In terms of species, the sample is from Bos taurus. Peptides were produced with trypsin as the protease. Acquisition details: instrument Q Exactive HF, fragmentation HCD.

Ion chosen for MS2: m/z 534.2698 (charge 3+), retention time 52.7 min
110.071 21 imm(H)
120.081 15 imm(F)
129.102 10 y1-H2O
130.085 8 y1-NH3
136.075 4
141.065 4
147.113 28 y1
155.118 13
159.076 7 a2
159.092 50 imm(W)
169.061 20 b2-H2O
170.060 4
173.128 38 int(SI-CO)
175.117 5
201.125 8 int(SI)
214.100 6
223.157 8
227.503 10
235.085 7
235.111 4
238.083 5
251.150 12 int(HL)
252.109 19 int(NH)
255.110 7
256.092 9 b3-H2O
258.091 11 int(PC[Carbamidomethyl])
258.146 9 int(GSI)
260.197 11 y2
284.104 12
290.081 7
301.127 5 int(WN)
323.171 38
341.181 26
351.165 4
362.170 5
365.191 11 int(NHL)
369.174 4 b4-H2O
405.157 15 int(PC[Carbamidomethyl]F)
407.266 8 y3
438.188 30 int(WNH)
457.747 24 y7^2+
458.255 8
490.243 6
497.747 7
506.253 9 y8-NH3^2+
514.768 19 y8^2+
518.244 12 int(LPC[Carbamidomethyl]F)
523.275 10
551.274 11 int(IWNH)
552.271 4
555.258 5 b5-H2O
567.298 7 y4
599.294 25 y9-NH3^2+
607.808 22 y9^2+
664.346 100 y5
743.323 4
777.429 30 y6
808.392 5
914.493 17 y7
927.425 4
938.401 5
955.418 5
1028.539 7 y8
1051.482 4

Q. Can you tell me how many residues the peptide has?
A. The peptide has 13 residues.

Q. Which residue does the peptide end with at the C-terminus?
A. K, that is, lysine.

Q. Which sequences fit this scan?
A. EGSIWNHLPC[Carbamidomethyl]FLK
Chance of being right: 0.99
Other candidates: none

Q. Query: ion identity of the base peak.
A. The peak at m/z 664.346 is the ion y5, which here means the last 5 residues (PCFLK), charge 1+.

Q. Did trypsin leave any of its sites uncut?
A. No missed cleavages.